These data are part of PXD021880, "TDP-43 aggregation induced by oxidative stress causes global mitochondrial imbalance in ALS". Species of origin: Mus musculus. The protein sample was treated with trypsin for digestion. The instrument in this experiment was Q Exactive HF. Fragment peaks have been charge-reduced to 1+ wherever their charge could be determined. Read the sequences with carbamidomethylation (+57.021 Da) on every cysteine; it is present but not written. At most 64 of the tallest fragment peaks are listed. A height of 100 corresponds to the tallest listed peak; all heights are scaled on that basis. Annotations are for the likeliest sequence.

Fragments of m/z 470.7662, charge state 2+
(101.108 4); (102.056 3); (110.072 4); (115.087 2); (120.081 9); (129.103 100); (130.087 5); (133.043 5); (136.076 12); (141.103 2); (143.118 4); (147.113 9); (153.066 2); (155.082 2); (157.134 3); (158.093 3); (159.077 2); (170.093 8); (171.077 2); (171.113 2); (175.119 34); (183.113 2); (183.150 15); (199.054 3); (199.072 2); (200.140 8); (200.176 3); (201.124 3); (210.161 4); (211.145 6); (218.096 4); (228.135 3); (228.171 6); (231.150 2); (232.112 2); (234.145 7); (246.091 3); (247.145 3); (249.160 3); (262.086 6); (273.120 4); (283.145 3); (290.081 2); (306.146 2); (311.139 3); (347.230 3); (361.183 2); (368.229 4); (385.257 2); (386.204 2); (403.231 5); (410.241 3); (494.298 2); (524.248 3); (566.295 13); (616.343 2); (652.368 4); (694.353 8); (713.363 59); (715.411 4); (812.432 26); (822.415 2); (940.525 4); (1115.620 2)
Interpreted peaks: a1 101.108, imm F 120.081, imm Y 136.076, y1-NH3 158.093, y1 175.119, a2 200.176, b2-H2O 210.161, b2-NH3 211.145, b2 228.171, internal-VF 247.145, y2-NH3 273.120, internal-FY-CO 283.145, internal-FY 311.139, y3-NH3 386.204, y3 403.231, y4 566.295, y5 713.363, y6 812.432, parent 940.525
Putative IDs:
1) KVFYIDR (99%)
Molecular formula: C45H69N11O11
Calculated monoisotopic mass: 939.5178 Da
Precursor error: +0.0 ppm
Share of listed intensity explained: 43%
Stretches of unproven order: I5-D6